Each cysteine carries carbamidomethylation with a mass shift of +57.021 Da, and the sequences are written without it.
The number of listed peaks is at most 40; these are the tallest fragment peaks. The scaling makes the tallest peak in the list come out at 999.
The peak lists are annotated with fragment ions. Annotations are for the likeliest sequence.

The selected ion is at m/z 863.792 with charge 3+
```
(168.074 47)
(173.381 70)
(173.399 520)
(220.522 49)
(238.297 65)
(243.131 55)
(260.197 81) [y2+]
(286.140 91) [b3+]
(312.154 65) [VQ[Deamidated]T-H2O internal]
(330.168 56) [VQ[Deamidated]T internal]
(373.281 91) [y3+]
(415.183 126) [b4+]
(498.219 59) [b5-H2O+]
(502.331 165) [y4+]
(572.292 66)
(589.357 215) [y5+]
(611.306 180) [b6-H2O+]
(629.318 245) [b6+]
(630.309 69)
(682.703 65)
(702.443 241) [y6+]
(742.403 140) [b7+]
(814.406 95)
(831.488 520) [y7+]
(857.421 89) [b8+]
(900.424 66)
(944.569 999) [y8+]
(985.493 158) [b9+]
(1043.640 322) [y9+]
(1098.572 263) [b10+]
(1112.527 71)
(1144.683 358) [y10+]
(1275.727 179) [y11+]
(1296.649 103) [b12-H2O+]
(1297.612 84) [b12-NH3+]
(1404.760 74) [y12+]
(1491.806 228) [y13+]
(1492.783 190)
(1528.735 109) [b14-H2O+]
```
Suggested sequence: ADVQ[Deamidated]TLLDQISEMTVIELSELLK
Reliability: secure, 98%
Molecular formula: C113H193N25O41S
Calculated monoisotopic mass: 2588.3507 Da
Matched intensity: 79%
Source protein: Large ribosomal subunit protein bL12 (rplL, A0A0D8FXJ3)
Protein positions: 2-24

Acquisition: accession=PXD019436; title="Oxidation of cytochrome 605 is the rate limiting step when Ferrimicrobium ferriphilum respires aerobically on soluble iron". Species sampled: Ferrimicrobium acidiphilum DSM 19497. The sample: run type: fraction series; strain: DSM 19497; material: cells; fraction: basic reverse phase fraction 03. Proteolytic enzyme: trypsin. MS instrument: Orbitrap Fusion | fragmentation: HCD.